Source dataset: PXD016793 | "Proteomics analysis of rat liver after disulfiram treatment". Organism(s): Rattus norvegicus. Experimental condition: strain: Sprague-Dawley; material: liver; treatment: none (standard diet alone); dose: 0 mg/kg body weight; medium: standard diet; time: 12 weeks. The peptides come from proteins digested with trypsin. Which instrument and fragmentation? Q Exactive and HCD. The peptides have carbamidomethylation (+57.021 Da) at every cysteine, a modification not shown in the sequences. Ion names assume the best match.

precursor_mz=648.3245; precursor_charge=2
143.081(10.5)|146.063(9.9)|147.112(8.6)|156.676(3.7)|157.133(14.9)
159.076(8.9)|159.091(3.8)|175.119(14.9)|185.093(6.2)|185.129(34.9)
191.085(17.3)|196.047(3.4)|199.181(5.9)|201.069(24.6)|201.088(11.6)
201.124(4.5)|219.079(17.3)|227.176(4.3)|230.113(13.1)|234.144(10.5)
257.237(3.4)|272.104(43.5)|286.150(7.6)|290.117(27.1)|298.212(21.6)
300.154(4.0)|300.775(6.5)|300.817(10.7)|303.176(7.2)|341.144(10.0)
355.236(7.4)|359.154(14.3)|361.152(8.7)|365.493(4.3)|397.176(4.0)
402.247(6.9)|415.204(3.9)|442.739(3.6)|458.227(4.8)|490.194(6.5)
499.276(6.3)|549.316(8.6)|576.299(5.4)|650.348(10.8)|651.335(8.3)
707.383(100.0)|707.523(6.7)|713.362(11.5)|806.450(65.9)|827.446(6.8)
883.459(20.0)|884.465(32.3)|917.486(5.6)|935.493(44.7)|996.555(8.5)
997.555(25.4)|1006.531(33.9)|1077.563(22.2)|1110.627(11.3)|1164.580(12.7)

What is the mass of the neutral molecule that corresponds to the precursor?
1294.634 Da. Working: subtract the proton mass 1.00728 from the m/z, then multiply by 2.

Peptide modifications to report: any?
Negative.

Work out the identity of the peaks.
int AA = 143.081 | int SA = 159.076 | y1 = 175.119 | a2 = 191.085 | b2-18 = 201.069 | int AE = 201.088 | b2 = 219.079 | int SAA = 230.113 | b3-18 = 272.104 | y2-17 = 286.150 | b3 = 290.117 | int AEV = 300.154 | y2 = 303.176 | int SAAE = 359.154 | b4 = 361.152 | y3 = 402.247 | b5 = 490.194 | y4 = 549.316 | y6 = 707.383 | y7 = 806.450 | y8-18 = 917.486 | y8 = 935.493 | y9 = 1006.531 | y10 = 1077.563 | y11 = 1164.580

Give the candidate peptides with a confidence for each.
MSAAEVGTFVQR
Certainty: 99%

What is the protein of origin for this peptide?
Enoyl Coenzyme A hydratase domain containing 2 (Predicted), isoform CRA_a (Echdc2, A6JYU2), residues 106 to 117.

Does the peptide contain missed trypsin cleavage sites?
There are none.